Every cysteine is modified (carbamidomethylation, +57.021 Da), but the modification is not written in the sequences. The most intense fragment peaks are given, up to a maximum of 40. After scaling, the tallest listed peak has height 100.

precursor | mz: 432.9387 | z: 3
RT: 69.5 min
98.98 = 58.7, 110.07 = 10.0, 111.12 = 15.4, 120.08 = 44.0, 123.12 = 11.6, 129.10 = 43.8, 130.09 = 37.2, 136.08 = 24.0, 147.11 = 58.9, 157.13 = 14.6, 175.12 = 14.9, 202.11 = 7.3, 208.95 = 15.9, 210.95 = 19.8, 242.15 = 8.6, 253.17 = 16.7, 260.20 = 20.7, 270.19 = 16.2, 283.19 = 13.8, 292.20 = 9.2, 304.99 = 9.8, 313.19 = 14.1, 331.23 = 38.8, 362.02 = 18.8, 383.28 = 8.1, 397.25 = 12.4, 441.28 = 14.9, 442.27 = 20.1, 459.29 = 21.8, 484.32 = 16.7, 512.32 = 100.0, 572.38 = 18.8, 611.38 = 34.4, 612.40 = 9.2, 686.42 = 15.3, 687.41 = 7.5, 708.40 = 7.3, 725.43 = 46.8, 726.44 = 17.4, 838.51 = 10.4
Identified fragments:
* 512.32 = b4
* 147.11 = y1
* 725.43 = b6
* 129.10 = y1-H2O
* 331.23 = y3
* 130.09 = y1-NH3
* 611.38 = b5
* 459.29 = y4
* 260.20 = y2
* 442.27 = y4-NH3
* 572.38 = y5
* 484.32 = a4
* 253.17 = b2-NH3
* 270.19 = b2
* 686.42 = y6
* 441.28 = y4-H2O
* 313.19 = int(LQA)
* 838.51 = b7
* 242.15 = int(LQ)
* 383.28 = b3
* 708.40 = b6-NH3
Matches:
#1 LRLEVNLQALK, probability 0.99
Intensity explained: 63%
Backbone bonds with an ion: 9 of 10
Order not fixed by the main ion series: L1-R2

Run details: Proteins were subjected to digestion with trypsin. How were the spectra acquired? On Q Exactive HF-X, using HCD.